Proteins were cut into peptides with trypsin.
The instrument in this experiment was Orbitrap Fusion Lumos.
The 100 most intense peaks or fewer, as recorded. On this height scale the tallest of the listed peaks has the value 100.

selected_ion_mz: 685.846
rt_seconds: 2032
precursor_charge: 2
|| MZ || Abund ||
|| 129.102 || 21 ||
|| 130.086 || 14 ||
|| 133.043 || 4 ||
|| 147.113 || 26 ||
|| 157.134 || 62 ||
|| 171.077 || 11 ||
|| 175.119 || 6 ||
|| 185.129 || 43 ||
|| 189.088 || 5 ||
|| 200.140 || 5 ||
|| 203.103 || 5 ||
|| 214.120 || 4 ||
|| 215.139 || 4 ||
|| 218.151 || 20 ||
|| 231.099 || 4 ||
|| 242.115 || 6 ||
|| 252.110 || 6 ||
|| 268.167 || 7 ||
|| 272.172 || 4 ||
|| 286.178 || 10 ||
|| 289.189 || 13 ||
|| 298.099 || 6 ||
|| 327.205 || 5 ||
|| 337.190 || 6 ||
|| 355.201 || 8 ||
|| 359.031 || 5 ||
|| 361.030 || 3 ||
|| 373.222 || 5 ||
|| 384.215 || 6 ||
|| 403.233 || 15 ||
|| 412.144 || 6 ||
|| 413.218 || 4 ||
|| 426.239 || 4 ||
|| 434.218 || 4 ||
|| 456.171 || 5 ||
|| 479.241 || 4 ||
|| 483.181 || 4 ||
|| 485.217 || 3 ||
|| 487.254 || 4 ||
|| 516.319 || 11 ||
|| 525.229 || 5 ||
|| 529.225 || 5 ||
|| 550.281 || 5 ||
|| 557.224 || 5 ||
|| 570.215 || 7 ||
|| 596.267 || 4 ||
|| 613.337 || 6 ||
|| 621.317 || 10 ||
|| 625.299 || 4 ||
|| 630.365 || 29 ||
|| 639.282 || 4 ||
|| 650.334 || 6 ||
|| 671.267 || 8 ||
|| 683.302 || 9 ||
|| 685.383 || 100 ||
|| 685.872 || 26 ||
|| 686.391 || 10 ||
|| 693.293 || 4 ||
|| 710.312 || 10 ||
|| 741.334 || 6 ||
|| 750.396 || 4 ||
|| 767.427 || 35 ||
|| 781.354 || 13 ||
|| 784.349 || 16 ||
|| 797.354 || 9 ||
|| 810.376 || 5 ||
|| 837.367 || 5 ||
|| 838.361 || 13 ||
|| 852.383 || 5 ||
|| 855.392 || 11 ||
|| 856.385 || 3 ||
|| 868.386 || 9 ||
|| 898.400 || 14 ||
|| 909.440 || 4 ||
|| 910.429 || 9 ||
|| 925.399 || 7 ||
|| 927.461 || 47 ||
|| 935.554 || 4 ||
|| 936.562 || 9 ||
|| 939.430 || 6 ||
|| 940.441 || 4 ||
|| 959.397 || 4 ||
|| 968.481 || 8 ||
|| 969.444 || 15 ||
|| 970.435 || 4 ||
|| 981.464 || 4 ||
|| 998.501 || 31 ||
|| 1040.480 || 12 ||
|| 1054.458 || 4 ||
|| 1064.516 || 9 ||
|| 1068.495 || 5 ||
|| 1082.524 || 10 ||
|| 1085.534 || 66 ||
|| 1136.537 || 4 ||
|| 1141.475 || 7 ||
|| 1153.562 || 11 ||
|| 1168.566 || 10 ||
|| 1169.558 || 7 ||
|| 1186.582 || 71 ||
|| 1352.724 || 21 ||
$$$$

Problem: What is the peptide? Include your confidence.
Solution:
1) ALTSAC[Carbamidomethyl]HNLNAAK | 99%

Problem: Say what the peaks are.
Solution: 129.102 [y1-H2O], 130.086 [y1-NH3], 133.043 [imm C(cam)], 147.113 [y1], 157.134 [a2], 171.077 [int. TS-H2O], 185.129 [b2], 189.088 [int. TS], 200.140 [y2-H2O], 215.139 [int. LT], 218.151 [y2], 252.110 [int. HN], 268.167 [b3-H2O], 286.178 [b3], 289.189 [y3], 298.099 [int. C[Carbamidomethyl]H], 355.201 [b4-H2O], 384.215 [y7^2], 403.233 [y4], 412.144 [int. C[Carbamidomethyl]HN], 413.218 [int. NLNA], 426.239 [b5-H2O], 456.171 [int. SAC[Carbamidomethyl]H], 479.241 [int. HNLN], 483.181 [int. AC[Carbamidomethyl]HN], 516.319 [y5], 525.229 [int. C[Carbamidomethyl]HNL], 613.337 [y6-NH3], 630.365 [y6], 650.334 [y12^2], 741.334 [b7], 750.396 [y7-NH3], 767.427 [y7], 837.367 [b8-H2O], 838.361 [b8-NH3], 855.392 [b8], 910.429 [y8-NH3], 927.461 [y8], 968.481 [b9], 981.464 [y9-NH3], 998.501 [y9], 1064.516 [b10-H2O], 1068.495 [y10-NH3], 1082.524 [b10], 1085.534 [y10], 1136.537 [b11-NH3], 1153.562 [b11], 1168.566 [y11-H2O], 1186.582 [y11]

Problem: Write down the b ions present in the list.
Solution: b2, b3, b7, b8, b9, b10 and b11.

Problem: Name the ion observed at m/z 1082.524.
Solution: m/z 1082.524, ion b10, the first 10 residues (ALTSACHNLN), charge 1+.